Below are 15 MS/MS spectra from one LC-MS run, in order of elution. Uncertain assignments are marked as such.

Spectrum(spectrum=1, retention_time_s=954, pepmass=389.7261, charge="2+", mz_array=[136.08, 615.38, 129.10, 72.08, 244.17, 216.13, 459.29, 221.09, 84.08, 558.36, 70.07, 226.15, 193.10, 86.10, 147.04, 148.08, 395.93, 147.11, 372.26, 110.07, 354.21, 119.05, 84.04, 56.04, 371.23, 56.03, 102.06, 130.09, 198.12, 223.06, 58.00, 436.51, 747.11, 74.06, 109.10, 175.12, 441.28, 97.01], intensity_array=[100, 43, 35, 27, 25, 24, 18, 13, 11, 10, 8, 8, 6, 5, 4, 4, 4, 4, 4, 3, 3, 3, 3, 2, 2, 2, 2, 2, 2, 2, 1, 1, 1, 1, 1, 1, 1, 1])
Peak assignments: imm(P) at 70.07, imm(V) at 72.08, imm(K-NH3) at 84.08, y1-H2O at 129.10, y1-NH3 at 130.09, imm(Y) at 136.08, y1 at 147.11, a2 at 193.10, internal SK-H2O at 198.12, internal SK at 216.13, b2 at 221.09, y2-H2O at 226.15, y2 at 244.17, y3 at 372.26, y4-H2O at 441.28, y4 at 459.29, y5 at 558.36, y6 at 615.38
Sequences that fit:
1. YGVSKPK - 99%
PTMs: none; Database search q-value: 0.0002; Protein: Rhodanese domain-containing protein (G4V9X4); Order not shown by the fragments: none

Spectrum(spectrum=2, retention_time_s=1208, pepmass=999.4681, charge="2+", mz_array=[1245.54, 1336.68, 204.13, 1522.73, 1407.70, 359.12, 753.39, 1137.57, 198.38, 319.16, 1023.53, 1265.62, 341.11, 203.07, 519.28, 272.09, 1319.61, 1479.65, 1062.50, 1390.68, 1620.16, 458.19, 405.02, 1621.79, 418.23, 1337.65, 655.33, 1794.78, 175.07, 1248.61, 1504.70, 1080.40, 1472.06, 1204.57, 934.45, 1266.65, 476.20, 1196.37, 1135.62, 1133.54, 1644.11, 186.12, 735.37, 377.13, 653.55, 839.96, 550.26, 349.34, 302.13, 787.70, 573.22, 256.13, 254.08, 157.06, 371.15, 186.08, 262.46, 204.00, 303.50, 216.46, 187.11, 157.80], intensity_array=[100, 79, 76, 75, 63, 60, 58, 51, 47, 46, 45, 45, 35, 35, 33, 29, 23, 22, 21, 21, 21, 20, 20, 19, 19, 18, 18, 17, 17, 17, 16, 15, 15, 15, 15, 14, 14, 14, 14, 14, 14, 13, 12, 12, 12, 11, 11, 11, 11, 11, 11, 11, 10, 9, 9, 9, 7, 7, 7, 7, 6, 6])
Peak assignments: a2 at 175.07, y2-H2O at 186.12, y2-NH3 at 187.11, b2 at 203.07, y2 at 204.13, b3-H2O at 272.09, y3-NH3 at 302.13, y3 at 319.16, b4-H2O at 359.12, b4 at 377.13, y4 at 418.23, b5-H2O at 458.19, b5 at 476.20, y5 at 519.28, internal PHTVD at 550.26, b6-H2O at 573.22, y7-H2O at 735.37, y7 at 753.39, y9 at 1023.53, y10 at 1137.57, b12 at 1245.54, y11-NH3 at 1248.61, y11 at 1265.62, y12 at 1336.68, y13-NH3 at 1390.68, y13 at 1407.70, b14 at 1479.65, y14-H2O at 1504.70, y14 at 1522.73, y15 at 1621.79, b17 at 1794.78
Sequences that fit:
1. DSSSVDAAQNNRPHTVDGK - 99%
PTMs: none; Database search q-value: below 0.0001; Protein: Putative heterogeneous nuclear ribonucleoprotein (A0A3Q0KF16); Order not shown by the fragments: D1-S2, N11-R12, P13-H14, G18-K19

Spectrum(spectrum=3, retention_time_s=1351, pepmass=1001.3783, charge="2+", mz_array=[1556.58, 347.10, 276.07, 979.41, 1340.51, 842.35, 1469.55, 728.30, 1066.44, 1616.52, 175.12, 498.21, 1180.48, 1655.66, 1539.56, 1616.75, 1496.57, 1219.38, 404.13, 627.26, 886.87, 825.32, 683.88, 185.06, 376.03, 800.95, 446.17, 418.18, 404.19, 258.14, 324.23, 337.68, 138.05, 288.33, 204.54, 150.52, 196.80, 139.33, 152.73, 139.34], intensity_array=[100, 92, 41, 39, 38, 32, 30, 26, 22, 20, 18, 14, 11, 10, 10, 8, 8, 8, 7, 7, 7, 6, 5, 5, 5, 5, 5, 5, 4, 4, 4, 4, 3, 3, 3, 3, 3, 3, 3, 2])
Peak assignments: y1 at 175.12, internal AVS at 258.14, b2 at 276.07, b3 at 347.10, a4 at 418.18, b4 at 446.17, y3 at 498.21, y4 at 627.26, y5 at 728.30, y6-NH3 at 825.32, y6 at 842.35, y7 at 979.41, y8 at 1066.44, y9 at 1180.48, y10 at 1340.51, y11 at 1469.55, y12-NH3 at 1539.56, y12 at 1556.58, y13 at 1655.66
Sequences that fit:
1. C(cam)DAVSEC(cam)NSHNTEC(cam)YR - 99%
PTMs: carbamidomethylation on C1, carbamidomethylation on C7 and carbamidomethylation on C14; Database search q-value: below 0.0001; Order not shown by the fragments: C1-D2, C14-Y15

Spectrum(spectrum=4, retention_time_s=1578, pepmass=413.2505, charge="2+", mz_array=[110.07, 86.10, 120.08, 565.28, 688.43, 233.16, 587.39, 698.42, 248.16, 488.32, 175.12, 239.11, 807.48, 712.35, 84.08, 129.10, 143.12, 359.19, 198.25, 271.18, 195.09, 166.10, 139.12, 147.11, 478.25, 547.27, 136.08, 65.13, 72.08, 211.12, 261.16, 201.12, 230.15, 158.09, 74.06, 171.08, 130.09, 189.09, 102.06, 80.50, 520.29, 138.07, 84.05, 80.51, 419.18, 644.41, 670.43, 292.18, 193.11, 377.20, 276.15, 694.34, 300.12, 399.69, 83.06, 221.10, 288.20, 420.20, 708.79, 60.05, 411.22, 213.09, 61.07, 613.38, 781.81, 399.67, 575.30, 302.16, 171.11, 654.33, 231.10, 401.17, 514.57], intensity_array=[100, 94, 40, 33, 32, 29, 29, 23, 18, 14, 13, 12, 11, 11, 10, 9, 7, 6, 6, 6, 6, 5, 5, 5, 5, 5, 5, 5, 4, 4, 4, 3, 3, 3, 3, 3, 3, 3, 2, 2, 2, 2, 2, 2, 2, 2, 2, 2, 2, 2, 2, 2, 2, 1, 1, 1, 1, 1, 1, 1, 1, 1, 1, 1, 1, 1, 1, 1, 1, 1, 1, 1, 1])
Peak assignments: imm(S) at 60.05, imm(V) at 72.08, imm(T) at 74.06, imm(L/I) at 86.10, imm(H) at 110.07, y1-NH3 at 158.09, y1 at 175.12, internal TV at 201.12, a2 at 211.12, b2-H2O at 221.10, b2 at 239.11, y2-NH3 at 271.18, y2 at 288.20, y4 at 488.32, b5-H2O at 520.29, y5 at 587.39, y6-H2O at 670.43, y6 at 688.43
Sequences that fit:
1. HTVSILR - 99%
PTMs: none; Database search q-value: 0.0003; Protein: LLGL domain-containing protein (A0A5K4F378); Order not shown by the fragments: S4-I5
Looks chimeric with: LFSTETK, charge 2, m/z 413.22; its peaks: y1 at 147.11, y2 at 248.16, b2 at 261.16, y3 at 377.20, y4 at 478.25, y5 at 565.28, y6 at 712.35

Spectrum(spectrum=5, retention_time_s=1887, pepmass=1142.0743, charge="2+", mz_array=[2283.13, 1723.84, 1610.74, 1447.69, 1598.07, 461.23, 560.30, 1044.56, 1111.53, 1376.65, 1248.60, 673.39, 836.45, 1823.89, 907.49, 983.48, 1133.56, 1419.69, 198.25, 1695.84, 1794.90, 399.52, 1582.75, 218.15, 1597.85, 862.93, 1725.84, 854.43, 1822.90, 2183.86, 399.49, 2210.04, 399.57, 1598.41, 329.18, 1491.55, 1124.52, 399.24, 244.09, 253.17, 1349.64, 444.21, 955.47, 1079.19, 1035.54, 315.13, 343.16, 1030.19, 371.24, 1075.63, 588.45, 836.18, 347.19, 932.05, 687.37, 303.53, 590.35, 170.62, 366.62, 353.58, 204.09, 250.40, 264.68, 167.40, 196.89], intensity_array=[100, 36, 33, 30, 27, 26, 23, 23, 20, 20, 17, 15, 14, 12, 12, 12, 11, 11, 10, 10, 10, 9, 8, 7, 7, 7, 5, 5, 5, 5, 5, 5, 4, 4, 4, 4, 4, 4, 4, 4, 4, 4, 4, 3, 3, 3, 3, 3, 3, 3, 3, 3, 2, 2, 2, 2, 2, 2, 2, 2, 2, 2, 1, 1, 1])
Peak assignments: y2 at 218.15, internal NE at 244.09, b2-NH3 at 253.17, internal NEA at 315.13, y3-H2O at 329.18, internal VNE at 343.16, y3 at 347.19, a3 at 371.24, b3 at 399.24, y4-NH3 at 444.21, y4 at 461.23, y5 at 560.30, y6 at 673.39, y7 at 836.45, b7 at 854.43, y8 at 907.49, b8 at 983.48, y9 at 1035.54, b9 at 1111.53, precursor-NH3++ at 1133.56, b10 at 1248.60, b11 at 1376.65, a12 at 1419.69, b12 at 1447.69, a13 at 1582.75, b13 at 1610.74, a14 at 1695.84, b14 at 1723.84, b15 at 1822.90, precursor at 2283.13
Sequences that fit:
1. IREPTQEEQHQAYIVNEAK - 99%
PTMs: none; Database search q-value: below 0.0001; Order not shown by the fragments: I1-E3, P4-E7, A18-K19

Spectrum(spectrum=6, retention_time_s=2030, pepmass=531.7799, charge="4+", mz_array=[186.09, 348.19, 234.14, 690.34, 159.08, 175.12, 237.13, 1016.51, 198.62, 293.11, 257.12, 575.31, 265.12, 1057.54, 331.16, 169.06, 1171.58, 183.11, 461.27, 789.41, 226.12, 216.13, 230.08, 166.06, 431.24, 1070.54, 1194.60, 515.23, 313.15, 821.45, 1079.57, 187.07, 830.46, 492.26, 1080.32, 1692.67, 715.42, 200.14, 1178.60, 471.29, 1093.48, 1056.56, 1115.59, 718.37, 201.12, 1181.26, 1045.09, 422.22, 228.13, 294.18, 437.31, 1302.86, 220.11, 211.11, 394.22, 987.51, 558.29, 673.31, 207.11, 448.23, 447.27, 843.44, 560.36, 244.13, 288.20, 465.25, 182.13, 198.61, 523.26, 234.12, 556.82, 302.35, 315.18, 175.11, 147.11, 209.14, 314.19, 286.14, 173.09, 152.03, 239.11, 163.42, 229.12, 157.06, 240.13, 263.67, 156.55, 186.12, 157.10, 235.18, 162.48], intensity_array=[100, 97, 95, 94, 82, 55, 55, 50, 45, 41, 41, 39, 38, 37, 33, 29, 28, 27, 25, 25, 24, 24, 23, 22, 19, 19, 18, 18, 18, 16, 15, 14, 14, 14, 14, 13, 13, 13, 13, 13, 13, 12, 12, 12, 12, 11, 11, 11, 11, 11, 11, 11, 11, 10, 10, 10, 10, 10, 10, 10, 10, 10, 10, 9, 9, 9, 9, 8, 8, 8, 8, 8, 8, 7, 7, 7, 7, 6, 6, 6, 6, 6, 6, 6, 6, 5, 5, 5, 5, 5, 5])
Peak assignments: y2-H2O at 216.13, y2 at 234.14, b3-H2O at 239.11, b3 at 257.12, y3-NH3 at 331.16, y3 at 348.19, internal GQVH at 422.22, y4 at 461.27, y5-NH3 at 558.29, y5 at 575.31, y6-NH3 at 673.31, y6 at 690.34, y7 at 789.41, y10 at 1056.56
Sequences that fit:
1. AGQVHTGFNRPAVVDNINSK - 90%
PTMs: none; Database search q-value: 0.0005; Protein: Caprin-1 (G4VEP8); Order not shown by the fragments: A1-Q3, V4-R10, P11-V13, S19-K20

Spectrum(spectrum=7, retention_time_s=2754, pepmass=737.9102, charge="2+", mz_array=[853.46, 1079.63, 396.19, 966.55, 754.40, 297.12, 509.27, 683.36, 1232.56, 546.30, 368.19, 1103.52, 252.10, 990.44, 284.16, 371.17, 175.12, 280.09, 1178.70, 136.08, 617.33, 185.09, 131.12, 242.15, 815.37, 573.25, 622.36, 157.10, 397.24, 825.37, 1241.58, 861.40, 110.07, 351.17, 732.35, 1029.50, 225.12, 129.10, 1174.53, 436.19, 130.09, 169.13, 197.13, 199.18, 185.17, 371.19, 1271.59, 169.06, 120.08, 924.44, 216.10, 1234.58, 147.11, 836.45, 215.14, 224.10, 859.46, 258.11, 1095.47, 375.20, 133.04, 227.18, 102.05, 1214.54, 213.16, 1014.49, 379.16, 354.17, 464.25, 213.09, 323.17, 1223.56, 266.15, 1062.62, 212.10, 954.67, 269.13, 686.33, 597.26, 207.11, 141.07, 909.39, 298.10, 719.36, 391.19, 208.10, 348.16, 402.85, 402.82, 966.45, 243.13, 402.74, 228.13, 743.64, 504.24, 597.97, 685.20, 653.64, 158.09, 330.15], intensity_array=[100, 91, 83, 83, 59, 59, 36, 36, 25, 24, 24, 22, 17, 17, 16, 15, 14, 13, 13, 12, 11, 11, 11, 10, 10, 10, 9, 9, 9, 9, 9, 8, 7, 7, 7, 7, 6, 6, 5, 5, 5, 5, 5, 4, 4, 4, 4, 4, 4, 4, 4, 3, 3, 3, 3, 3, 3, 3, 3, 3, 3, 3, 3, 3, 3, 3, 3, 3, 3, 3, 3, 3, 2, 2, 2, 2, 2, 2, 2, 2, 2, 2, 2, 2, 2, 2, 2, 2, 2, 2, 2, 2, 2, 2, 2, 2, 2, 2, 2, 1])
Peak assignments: imm(F) at 120.08, y1-NH3 at 158.09, y1 at 175.12, b2-H2O at 197.13, b2 at 215.14, y6-NH3++ at 375.20, b4 at 509.27, b5 at 622.36, y7-NH3 at 836.45, y7 at 853.46, y8 at 966.55
Sequences that fit:
1. TIFFLSFPFLSR - 80%
Looks chimeric with: IQELEEDLEAER, charge 2, m/z 737.36; its peaks: b2 at 242.15, b3 at 371.19, y4 at 504.24, y5 at 617.33, y6 at 732.35, y7 at 861.40, y8 at 990.44, y9 at 1103.52, y10 at 1232.56

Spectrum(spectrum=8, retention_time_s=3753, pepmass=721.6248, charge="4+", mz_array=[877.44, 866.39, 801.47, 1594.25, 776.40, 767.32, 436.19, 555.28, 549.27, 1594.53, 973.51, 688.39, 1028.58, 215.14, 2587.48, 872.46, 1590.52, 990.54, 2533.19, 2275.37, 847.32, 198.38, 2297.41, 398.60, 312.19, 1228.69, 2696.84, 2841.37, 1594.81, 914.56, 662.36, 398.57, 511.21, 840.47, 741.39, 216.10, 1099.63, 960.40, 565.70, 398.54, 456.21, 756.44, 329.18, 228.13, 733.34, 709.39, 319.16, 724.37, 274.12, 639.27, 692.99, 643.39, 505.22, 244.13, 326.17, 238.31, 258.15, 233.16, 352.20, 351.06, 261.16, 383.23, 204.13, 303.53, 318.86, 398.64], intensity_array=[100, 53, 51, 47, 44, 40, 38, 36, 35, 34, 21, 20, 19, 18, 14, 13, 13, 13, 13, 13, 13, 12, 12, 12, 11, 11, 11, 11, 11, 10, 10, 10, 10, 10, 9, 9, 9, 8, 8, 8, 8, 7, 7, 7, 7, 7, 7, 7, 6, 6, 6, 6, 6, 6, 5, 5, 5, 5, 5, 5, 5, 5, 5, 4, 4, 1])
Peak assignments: y2-H2O at 258.15, internal PTI at 312.19, internal ITN at 329.18, internal PTIA at 383.23, y3 at 436.19, b5 at 511.21, y4 at 549.27, b6 at 639.27, y5 at 662.36, b21+++ at 741.39, b7 at 767.32, y6 at 776.40, b8 at 866.39, y7 at 877.44, y8-NH3 at 973.51, y8 at 990.54
Sequences that fit:
1. GANHMQQVSTSEKPTIAIITNLLC(cam)EK - 90%
PTMs: carbamidomethylation on C24; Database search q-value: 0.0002; Order not shown by the fragments: G1-M5, S9-I18, C24-K26

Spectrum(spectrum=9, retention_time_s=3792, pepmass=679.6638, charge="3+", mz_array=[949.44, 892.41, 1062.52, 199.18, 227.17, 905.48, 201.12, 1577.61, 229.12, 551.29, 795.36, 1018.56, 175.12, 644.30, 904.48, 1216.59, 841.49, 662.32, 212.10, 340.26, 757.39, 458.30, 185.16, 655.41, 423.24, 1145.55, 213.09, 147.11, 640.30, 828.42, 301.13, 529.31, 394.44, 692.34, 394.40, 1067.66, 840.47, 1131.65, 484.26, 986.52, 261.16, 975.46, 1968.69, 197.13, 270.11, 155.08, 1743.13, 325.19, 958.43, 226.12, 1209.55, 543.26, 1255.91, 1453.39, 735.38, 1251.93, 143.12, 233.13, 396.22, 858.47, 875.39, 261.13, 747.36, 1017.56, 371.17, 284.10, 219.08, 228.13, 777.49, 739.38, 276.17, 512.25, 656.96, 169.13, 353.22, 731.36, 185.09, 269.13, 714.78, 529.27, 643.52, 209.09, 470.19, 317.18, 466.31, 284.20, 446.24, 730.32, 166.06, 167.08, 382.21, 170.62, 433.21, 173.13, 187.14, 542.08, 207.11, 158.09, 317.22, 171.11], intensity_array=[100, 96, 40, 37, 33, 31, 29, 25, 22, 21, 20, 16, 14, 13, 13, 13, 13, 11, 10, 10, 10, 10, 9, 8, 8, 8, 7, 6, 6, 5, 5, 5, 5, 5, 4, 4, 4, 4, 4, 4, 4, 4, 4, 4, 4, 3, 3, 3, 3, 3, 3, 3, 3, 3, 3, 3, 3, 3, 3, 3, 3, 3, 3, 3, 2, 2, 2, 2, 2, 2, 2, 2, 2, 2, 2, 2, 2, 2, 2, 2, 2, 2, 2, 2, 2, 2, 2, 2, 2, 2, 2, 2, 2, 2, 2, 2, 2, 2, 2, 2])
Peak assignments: internal LG-CO at 143.12, internal GP at 155.08, y1-NH3 at 158.09, internal LG at 171.11, y1 at 175.12, internal PD-CO at 185.09, a2 at 201.12, internal PN at 212.10, internal PD at 213.09, internal AM(ox) at 219.08, internal NL at 228.13, b2 at 229.12, internal M(ox)L-CO at 233.13, internal M(ox)L at 261.13, internal GPN at 269.13, internal GPD at 270.11, y2 at 276.17, internal PNL at 325.19, internal GPNL at 382.21, internal PNLA at 396.22, y3 at 423.24, b4 at 433.21, internal PDEQ at 470.19, b5-H2O at 512.25, internal PNLAM(ox) at 543.26, y4 at 551.29, b6 at 644.30, y5-H2O at 662.32, b7-H2O at 739.38, b7 at 757.39, y6 at 795.36, b8 at 828.42, y7-NH3 at 875.39, y7 at 892.41, y8 at 949.44, b9-NH3 at 958.43, b9 at 975.46, y9 at 1062.52, b11 at 1145.55, y10 at 1209.55, y11-CH4SO at 1216.59
Sequences that fit:
1. VEFGPNLAM(ox)LGPDEQFTR - 99%
PTMs: oxidation on M9; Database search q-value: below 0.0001; Order not shown by the fragments: V1-E2, F3-G4, P5-N6, D13-E14
Looks chimeric with: LILIGLM(ox)EPTIK, charge 2, m/z 678.91; its peaks: y1 at 147.11, b2 at 227.17, b3 at 340.26, y4 at 458.30, y8 at 904.48, y9 at 1017.56

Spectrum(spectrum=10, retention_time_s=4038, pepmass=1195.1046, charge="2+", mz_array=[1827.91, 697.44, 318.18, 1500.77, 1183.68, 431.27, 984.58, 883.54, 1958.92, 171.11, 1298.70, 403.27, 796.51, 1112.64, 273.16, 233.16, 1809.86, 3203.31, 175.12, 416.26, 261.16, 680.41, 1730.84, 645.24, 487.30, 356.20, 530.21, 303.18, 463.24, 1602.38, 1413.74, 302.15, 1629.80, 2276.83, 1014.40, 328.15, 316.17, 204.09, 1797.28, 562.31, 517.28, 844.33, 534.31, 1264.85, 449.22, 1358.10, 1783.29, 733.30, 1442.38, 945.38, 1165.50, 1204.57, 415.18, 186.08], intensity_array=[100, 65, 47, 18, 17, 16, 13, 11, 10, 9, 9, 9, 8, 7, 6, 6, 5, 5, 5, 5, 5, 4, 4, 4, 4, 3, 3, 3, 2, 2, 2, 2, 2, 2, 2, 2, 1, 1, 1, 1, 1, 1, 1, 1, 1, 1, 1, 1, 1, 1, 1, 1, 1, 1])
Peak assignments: b2 at 171.11, y1 at 175.12, internal FL-CO at 233.16, internal FL at 261.16, y2 at 303.18, b3 at 318.18, internal PTE at 328.15, a4 at 403.27, internal PTES at 415.18, y3 at 416.26, b4 at 431.27, y4 at 487.30, internal PTESD at 530.21, a5 at 534.31, b5 at 562.31, internal PTESDD at 645.24, y6-NH3 at 680.41, y6 at 697.44, y7 at 796.51, y8 at 883.54, y9 at 984.58, y10 at 1112.64, y11 at 1183.68, y12 at 1298.70, y13 at 1413.74, y14 at 1500.77, y15 at 1629.80, y17 at 1827.91
Sequences that fit:
1. AVFLMPTESDDAQTSVPLALQR - 99%
PTMs: none; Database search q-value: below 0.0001; Protein: Ubiquitin carboxyl-terminal hydrolase 7 (A0A3Q0KIU5); Order not shown by the fragments: A1-V2, P6-T7, P17-L18

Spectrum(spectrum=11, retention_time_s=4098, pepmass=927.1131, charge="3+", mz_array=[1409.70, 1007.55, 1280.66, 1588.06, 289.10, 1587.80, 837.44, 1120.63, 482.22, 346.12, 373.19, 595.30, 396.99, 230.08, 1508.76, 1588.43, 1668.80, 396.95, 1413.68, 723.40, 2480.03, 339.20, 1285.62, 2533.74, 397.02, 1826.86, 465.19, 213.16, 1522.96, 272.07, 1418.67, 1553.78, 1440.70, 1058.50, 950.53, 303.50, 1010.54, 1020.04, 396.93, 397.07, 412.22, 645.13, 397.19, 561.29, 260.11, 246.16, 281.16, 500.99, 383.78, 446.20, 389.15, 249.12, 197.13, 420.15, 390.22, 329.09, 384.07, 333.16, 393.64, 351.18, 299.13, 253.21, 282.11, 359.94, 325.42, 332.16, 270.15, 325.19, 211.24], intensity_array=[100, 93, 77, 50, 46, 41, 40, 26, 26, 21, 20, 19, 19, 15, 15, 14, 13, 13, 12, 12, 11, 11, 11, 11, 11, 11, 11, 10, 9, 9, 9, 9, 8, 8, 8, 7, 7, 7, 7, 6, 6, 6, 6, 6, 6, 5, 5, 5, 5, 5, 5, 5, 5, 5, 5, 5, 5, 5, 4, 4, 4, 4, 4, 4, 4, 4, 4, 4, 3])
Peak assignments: b2 at 213.16, internal FT at 249.12, internal VC(cam) at 260.11, internal C(cam)Q at 289.10, internal QGF at 333.16, internal C(cam)QG at 346.12, b3 at 373.19, internal C(cam)VE at 389.15, internal TGTC(cam) at 420.15, y3-NH3 at 465.19, y3 at 482.22, y4 at 595.30, y5 at 723.40, y6 at 837.44, y7 at 950.53, y8 at 1007.55, y9 at 1120.63, y10 at 1280.66, y11 at 1409.70, y12 at 1508.76, y13 at 1668.80, y15 at 1826.86
Sequences that fit:
1. LVC(cam)QGFFTGTC(cam)VEC(cam)LGINKLC(cam)FR - 99%
PTMs: carbamidomethylation on C3, carbamidomethylation on C11, carbamidomethylation on C14 and carbamidomethylation on C21; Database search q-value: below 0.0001; Protein: Hypothetical Schistosoma spp. protein UPF0506 (A0A3Q0KNE4); Order not shown by the fragments: L1-V2, Q4-T8, G9-T10, C21-R23

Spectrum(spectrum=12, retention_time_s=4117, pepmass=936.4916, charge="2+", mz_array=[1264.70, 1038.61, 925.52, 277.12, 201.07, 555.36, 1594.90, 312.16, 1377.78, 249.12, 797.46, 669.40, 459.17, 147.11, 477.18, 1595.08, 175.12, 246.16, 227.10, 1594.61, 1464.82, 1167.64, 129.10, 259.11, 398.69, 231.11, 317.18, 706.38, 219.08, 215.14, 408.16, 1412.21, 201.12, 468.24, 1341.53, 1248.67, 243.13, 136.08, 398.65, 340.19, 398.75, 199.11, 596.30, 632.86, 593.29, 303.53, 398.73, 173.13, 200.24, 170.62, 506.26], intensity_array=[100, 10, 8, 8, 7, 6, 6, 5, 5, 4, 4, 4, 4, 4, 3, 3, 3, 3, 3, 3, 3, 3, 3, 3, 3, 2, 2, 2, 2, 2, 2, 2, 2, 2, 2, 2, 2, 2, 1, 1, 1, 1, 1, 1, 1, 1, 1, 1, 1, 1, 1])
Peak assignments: internal SL-CO at 173.13, y1 at 175.12, internal PE-CO at 199.11, internal MS-H2O at 201.07, internal SL at 201.12, internal EL-CO at 215.14, internal MS at 219.08, internal PE at 227.10, internal EL at 243.13, y2 at 246.16, a2 at 249.12, b2-H2O at 259.11, b2 at 277.12, internal LPE at 340.19, b3 at 408.16, internal PELQ at 468.24, b4-H2O at 477.18, y5 at 555.36, internal PELQQ at 596.30, y11++ at 632.86, y6 at 669.40, y7 at 797.46, y8 at 925.52, y9 at 1038.61, y10 at 1167.64, y11 at 1264.70, y12 at 1377.78, y13 at 1464.82
Sequences that fit:
1. EFMSLPELQQNPLVAR - 99%
PTMs: none; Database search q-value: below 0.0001; Order not shown by the fragments: E1-F2, P12-V14

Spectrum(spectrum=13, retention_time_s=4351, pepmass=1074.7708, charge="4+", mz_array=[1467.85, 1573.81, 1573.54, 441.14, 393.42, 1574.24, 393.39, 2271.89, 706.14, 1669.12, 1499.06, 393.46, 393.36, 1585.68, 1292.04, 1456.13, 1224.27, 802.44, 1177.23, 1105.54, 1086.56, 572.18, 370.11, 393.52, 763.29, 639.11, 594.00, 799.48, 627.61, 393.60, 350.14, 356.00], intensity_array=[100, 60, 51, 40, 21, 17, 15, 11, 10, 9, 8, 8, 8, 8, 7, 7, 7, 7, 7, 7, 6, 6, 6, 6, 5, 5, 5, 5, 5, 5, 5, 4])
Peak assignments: b3 at 350.14, y7 at 802.44, y14 at 1467.85
Sequences that fit:
1. SFDNSDFDNLSTFDERPVNQSEFHPVSGILVITGVQER - 60%

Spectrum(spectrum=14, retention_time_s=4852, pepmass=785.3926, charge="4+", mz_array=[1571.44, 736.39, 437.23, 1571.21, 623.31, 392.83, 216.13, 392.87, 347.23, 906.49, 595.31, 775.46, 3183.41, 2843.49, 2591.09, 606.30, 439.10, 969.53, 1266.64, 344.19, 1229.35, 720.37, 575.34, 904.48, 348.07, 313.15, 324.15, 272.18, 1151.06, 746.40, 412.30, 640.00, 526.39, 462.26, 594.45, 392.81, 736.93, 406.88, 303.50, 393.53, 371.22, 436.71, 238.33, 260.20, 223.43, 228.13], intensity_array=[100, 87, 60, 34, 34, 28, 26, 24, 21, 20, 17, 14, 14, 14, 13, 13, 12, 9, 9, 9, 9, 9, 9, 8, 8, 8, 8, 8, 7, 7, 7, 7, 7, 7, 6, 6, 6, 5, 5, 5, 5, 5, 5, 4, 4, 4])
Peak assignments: y2 at 260.20, a2 at 272.18, y3 at 347.23, b3 at 437.23, y4 at 462.26, y5 at 575.34, a4 at 595.31, b4 at 623.31, b5 at 736.39, y7 at 775.46, b7 at 904.48, y8 at 906.49, y11 at 1266.64
Sequences that fit:
1. LWHWIPATGQTVDETHSC(cam)IMSIIDSKL - 90%
PTMs: carbamidomethylation on C18; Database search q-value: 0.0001; Protein: dTMP kinase (C4PXA6); Order not shown by the fragments: L1-H3, P6-A7, T8-H16, S17-I19, S21-I22, K26-L27

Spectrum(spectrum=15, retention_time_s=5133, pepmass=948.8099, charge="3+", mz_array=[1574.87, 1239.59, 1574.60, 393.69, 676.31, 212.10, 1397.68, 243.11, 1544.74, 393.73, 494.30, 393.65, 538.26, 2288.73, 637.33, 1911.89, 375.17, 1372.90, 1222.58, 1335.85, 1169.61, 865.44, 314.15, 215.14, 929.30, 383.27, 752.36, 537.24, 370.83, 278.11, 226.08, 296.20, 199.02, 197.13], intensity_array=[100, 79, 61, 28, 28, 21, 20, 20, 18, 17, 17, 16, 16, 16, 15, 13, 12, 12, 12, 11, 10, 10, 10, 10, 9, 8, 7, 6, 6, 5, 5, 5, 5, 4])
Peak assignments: b2-NH3 at 226.08, b2 at 243.11, b3 at 314.15, internal PNY at 375.17, y4 at 538.26, y5 at 637.33, b6 at 676.31, y6 at 752.36, y7 at 865.44, y10-NH3 at 1222.58, y10 at 1239.59, y12 at 1397.68, y13 at 1544.74
Sequences that fit:
1. NQATNFPSLITIFSAPNYLDVYNNK - 90%
PTMs: none; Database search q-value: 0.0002; Protein: Serine/threonine-protein phosphatase (A0A3Q0KL25); Order not shown by the fragments: N1-Q2, T4-F6, P7-I12, S14-A15, P16-Y18, Y22-K25

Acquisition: Sample from Schistosoma mansoni. Experimental condition: material: esophageal fragment; time: adult, 45 days after mouse infection. The enzyme used for digestion was trypsin.